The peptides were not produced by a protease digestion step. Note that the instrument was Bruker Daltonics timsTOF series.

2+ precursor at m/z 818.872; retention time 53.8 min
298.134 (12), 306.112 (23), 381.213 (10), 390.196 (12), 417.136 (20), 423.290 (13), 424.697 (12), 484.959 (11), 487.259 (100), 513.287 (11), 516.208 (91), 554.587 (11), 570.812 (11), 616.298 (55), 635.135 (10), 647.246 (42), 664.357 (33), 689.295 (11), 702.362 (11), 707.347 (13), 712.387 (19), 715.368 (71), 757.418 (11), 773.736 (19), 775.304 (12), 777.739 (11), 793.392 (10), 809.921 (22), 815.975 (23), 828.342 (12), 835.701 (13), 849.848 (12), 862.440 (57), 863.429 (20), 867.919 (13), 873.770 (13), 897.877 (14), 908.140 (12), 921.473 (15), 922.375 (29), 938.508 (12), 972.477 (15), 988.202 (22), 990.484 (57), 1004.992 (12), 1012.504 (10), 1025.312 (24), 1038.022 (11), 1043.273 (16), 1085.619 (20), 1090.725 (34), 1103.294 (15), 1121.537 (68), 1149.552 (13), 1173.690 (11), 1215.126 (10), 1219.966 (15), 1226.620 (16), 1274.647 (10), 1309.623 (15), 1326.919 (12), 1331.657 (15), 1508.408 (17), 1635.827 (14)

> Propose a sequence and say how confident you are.
[+42.0106]-MDQVMQFVEPSRQ - confident

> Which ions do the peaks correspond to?
417.136,b3
487.259,y4
516.208,b4
616.298,y5
647.246,b5
715.368,y6
775.304,b6
862.440,y7
863.429,y7 M+1
922.375,b7
972.477,y8-H2O
990.484,y8
1121.537,y9

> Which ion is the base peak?
m/z: 487.259 | Ion: y4 | Description: the last 4 residues (PSRQ), charge 1+

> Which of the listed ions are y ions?
y4, y5, y6, y7, y8 and y9.